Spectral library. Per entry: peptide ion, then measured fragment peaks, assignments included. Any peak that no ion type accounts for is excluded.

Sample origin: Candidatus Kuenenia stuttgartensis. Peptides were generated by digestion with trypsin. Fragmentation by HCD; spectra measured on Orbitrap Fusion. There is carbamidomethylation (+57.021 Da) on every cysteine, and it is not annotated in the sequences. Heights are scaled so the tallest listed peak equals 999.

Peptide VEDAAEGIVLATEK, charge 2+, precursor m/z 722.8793
129.103 128 y1-H2O
147.114 121 y1
201.125 682 a2
229.120 557 b2
258.110 157 internal DAA
298.105 110 internal EDA-H2O
316.116 122 internal EDA
344.147 539 b3
377.205 255 y3
387.153 222 internal EDAA
415.185 165 b4
448.243 333 y4
561.327 341 y5
660.397 453 y6
773.480 159 y7
830.503 999 y8
959.546 778 y9
1030.584 660 y10
1101.621 265 y11
1216.649 813 y12
Reliability: 99%